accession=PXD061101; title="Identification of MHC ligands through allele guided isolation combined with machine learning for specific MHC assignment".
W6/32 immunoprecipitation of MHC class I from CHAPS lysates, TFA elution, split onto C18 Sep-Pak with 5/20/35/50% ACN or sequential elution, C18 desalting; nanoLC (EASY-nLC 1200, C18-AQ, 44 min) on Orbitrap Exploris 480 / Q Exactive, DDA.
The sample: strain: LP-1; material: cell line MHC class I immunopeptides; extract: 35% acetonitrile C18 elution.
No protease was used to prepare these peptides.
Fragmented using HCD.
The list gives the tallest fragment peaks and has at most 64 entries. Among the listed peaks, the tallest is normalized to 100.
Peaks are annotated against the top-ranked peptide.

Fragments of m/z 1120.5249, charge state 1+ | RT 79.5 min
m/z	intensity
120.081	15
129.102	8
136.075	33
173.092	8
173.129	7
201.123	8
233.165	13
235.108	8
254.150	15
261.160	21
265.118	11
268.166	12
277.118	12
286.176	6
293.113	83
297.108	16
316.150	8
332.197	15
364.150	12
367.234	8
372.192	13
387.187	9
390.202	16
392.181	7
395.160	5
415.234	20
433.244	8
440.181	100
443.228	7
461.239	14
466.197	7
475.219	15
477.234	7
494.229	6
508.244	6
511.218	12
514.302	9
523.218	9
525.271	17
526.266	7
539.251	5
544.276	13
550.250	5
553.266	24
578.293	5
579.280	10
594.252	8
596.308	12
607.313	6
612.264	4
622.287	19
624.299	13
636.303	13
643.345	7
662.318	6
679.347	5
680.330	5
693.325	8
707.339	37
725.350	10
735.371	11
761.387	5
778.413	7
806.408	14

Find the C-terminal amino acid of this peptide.
Tyrosine, symbol Y.

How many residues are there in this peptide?
Residue count: 9.

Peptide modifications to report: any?
None.

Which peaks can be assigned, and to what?
297.108 is y2 +DY | 293.113 is b2 +YE | 440.181 is b3 +F | 553.266 is b4 +L | 624.299 is b5 +A | 725.350 is b6 +T | 550.250 is y5-H2O | 707.339 is b6-H2O | 806.408 is b7-H2O | 265.118 is a2 | 525.271 is a4 | 596.308 is a5 | 173.092 is int(AT) | 173.129 is int(TV-CO) | 201.123 is int(TV) | 233.165 is int(FL-CO) | 261.160 is int(FL) | 268.166 is int(LAT-H2O) | 277.118 is int(EF) | 286.176 is int(LAT) | 316.150 is int(TVD) | 332.197 is int(FLA) | 372.192 is int(EFL-H2O) | 387.187 is int(ATVD) | 390.202 is int(EFL) | 433.244 is int(FLAT) | 461.239 is int(EFLA) | 120.081 is imm(F) | 136.075 is imm(Y)

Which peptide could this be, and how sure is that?
YEFLATVDY
Probability: 99%
Could also be: none close